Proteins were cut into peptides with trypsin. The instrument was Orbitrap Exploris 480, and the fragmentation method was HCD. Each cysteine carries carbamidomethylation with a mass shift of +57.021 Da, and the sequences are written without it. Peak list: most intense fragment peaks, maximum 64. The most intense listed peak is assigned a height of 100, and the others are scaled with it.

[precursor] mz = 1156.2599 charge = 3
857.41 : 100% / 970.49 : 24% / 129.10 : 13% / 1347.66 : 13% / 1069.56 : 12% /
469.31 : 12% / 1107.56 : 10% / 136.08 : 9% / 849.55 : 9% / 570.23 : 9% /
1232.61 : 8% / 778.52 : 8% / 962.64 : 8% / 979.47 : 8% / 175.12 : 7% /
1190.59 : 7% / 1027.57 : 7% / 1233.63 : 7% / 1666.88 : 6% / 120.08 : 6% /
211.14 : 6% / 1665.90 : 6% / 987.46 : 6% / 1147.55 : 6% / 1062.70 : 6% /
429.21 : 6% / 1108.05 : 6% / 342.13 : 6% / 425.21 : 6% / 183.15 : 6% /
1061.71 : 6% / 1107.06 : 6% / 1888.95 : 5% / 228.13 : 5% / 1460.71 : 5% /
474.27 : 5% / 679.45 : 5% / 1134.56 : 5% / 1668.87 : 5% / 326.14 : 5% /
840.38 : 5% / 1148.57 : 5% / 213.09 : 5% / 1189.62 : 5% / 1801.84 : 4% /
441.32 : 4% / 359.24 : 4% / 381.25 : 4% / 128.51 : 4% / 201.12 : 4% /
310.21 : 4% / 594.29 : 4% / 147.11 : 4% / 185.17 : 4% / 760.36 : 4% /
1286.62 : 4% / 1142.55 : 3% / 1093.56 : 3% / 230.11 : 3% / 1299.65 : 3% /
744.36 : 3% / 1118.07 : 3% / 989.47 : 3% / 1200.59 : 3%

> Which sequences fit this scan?
#1 KLNIPIVAIVDTNCNPDEIDYVIPGNDDAIR, 0.99

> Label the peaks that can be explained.
y1 175.12 | y3 359.24 | y4 474.27 | y7 760.36 | y8 857.41 | y8++ 429.21 | y9 970.49 | y10 1069.56 | y11 1232.61 | y12 1347.66 | y13 1460.71 | y16 1801.84 | b4 469.31 | b6 679.45 | b7 778.52 | b8 849.55 | b9 962.64 | b10 1061.71 | b15 1665.90 | b20++ 1118.07 | y8-NH3 840.38 | b7-NH3++ 381.25 | b21-H2O++ 1190.59 | a4 441.32 | IP-CO internal 183.15 | IP internal 211.14 | PD internal 213.09 | LN internal 228.13 | PIV internal 310.21 | PDE internal 342.13 | immonium Y 136.08

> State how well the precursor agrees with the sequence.
The mass error is +3.7 ppm, as the calculated m/z is 1156.2556.

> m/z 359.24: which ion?
m/z 359.24 represents y3, namely the last 3 residues (AIR), charge 1+.

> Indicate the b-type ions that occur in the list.
b4, b6, b7, b8, b9, b10, b15 and b20.

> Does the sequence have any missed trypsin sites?
After K1; 1 in total.